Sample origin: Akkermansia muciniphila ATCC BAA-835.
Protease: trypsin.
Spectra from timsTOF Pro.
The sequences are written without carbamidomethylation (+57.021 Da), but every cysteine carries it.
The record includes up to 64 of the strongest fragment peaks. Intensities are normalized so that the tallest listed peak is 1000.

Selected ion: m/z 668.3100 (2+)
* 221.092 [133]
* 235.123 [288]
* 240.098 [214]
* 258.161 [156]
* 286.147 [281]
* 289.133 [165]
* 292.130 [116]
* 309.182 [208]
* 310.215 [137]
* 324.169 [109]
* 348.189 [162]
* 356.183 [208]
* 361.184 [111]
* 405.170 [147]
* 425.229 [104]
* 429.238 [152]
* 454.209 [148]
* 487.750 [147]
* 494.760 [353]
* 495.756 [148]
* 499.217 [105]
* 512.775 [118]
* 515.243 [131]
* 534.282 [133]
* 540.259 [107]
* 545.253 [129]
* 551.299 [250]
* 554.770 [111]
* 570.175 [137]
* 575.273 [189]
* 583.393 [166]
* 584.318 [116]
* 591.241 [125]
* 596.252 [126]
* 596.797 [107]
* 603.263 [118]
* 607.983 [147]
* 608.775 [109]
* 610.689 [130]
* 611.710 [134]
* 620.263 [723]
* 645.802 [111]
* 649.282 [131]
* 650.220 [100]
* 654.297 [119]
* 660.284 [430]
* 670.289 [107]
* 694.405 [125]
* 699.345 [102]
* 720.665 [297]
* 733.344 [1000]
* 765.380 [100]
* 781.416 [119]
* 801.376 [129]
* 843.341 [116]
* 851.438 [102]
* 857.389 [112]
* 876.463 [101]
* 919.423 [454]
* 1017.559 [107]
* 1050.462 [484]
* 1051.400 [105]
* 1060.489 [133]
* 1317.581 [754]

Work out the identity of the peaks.
405.170 y3; 620.263 y5; 733.344 y6; 919.423 y7; 1050.462 y8; 575.273 y9++; 258.161 a2; 545.253 internal-MWLN

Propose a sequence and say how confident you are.
WVMWLNTDDR (0.99)

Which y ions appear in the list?
y3, y5, y6, y7, y8 and y9.

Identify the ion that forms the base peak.
The annotation at m/z 733.344 is y6, which stands for the last 6 residues (LNTDDR), charge 1+.

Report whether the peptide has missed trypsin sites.
There are none.